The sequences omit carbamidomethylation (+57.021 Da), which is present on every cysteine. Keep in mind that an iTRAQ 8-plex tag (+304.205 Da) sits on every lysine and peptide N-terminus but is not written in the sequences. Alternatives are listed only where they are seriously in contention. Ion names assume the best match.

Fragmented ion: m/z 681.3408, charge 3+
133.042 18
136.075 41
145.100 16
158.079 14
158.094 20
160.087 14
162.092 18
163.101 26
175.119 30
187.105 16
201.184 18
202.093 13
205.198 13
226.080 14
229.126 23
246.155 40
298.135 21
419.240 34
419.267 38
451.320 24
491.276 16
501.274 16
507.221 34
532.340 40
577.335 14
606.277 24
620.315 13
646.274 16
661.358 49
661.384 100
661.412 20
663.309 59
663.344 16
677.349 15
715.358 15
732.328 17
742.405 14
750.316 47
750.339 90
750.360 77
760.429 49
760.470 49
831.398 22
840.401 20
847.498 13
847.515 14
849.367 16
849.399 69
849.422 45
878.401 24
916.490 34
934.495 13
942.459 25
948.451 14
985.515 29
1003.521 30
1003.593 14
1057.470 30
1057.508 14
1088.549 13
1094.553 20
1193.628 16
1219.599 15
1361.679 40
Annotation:
* 175.119 = y1+ +R
* 246.155 = y2+ +A
* 606.277 = y6+
* 663.309 = y7+ +G
* 750.339 = y8+ +S
* 849.399 = y9+ +V
* 532.340 = b2+ +NL
* 661.384 = b3+ +E
* 847.498 = b5+ +VS
* 1094.553 = b7+ +SC
* 1193.628 = b8+ +V
* 158.094 = y1-NH3+
* 229.126 = y2-NH3+
* 646.274 = y7-NH3+
* 732.328 = y8-H2O+
* 831.398 = y9-H2O+
* 916.490 = b6-H2O+
* 1361.679 = b10-H2O+
* 133.042 = imm(C(cam))
Best hit: NLEVSSCVVSGGSSEAR
Confidence in the match: 99%
Modifications: only the fixed ones
Matched intensity: 39%
Bond coverage: 10 of 16
Species: Felis catus
Neutral mass: 2041.001 Da

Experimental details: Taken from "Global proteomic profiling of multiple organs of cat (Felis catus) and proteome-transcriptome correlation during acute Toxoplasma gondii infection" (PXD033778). Sample from Felis catus. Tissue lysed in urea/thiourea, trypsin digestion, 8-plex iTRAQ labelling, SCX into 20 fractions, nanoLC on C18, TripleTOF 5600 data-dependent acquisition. Sample conditions: time: 7 days post-infection. Digestion: trypsin. MS used: TripleTOF 5600.